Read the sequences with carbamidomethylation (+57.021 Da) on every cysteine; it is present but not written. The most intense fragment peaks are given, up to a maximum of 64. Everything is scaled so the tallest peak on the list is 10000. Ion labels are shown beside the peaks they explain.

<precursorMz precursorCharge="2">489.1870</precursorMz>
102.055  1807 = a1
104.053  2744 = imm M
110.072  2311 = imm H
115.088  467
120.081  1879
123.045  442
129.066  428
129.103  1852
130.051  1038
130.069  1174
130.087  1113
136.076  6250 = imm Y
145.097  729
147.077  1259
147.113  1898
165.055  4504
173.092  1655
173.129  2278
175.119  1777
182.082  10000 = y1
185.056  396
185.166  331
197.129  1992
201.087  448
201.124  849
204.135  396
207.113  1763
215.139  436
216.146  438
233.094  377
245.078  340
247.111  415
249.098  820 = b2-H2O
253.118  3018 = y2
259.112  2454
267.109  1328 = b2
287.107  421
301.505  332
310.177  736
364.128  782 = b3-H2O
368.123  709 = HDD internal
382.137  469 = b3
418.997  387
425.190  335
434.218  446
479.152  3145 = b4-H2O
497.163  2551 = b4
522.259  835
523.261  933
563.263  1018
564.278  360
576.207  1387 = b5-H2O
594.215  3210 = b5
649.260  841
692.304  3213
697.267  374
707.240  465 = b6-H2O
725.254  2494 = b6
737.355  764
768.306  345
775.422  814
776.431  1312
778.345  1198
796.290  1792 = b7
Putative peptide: EHDDPMAY, firm, 99%
PTMs: none; Precursor mass error: -0.2 ppm; Matched intensity: 49%; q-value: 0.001; Specificity: one end was not made by the enzyme; Order not fixed by the main ion series: E1-H2

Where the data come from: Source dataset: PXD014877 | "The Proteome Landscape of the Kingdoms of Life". Experimental condition: organism: Gallus gallus; fraction: high-pH fraction 7. The proteins were cleaved with trypsin. The instrument was Q Exactive, and the fragmentation method was HCD.